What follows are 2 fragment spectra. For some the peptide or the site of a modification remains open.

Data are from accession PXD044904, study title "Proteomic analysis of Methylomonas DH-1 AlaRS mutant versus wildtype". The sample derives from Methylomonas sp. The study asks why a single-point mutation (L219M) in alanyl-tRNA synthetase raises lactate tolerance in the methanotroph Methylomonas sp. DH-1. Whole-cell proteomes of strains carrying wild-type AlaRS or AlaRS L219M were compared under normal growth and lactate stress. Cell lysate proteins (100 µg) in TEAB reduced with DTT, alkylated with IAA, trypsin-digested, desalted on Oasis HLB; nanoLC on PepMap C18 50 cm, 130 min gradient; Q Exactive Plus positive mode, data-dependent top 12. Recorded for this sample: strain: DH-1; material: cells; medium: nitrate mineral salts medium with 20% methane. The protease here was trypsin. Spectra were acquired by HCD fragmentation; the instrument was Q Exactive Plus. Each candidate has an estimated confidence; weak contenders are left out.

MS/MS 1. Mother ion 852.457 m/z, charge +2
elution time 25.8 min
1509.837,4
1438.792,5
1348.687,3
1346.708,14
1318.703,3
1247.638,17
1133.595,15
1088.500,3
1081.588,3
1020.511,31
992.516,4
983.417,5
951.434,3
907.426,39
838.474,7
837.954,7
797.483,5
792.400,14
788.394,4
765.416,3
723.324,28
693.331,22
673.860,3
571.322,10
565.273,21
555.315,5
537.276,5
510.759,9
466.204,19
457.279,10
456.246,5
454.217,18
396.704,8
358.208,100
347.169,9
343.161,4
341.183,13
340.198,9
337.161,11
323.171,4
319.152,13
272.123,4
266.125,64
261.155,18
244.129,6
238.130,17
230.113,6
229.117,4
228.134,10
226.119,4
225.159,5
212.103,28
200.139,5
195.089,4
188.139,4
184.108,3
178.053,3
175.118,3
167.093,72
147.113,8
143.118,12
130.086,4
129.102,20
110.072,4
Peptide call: H(cam)AAEVQVDLINVPNK
Confidence in the match: 0.80
Competing matches: (cam)-HAAEVQVDLINVPNK (0.10)
Annotated peaks under the best match: 147.113 (y1) | 261.155 (y2) | 358.208 (y3) | 457.279 (y4) | 571.322 (y5) | 797.483 (y7) | 1438.792 (y13) | 1509.837 (y14) | 266.125 (b2) | 337.161 (b3) | 466.204 (b4) | 565.273 (b5) | 693.331 (b6) | 792.400 (b7) | 396.704 (b7^2) | 907.426 (b8) | 454.217 (b8^2) | 1020.511 (b9) | 510.759 (b9^2) | 1133.595 (b10) | 1247.638 (b11) | 1346.708 (b12) | 673.860 (b12^2) | 129.102 (y1-18) | 130.086 (y1-17) | 244.129 (y2-17) | 340.198 (y3-18) | 341.183 (y3-17) | 319.152 (b3-18) | 167.093 (a1) | 238.130 (a2) | 537.276 (a5) | 992.516 (a9) | 1318.703 (a12) | 184.108 (int(PN-28)) | 200.139 (int(VQ-28)) | 212.103 (int(PN)) | 228.134 (int(VQ)) | 229.117 (int(EV)) | 272.123 (int(AAE)) | 343.161 (int(QVD)) | 456.246 (int(EVQV)) | 110.072 (immonium H)

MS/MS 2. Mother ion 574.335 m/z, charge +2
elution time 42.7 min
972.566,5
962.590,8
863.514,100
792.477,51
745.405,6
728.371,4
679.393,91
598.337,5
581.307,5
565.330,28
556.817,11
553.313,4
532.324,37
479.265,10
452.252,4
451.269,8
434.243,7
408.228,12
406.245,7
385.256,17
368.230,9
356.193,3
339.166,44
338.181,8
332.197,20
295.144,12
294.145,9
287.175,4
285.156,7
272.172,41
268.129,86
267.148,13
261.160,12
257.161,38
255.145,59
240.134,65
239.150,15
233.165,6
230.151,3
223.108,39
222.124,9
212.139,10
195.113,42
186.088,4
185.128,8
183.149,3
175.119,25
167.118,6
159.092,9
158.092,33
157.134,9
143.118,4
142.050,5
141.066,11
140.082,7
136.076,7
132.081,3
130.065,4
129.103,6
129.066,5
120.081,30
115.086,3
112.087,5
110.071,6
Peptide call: not identified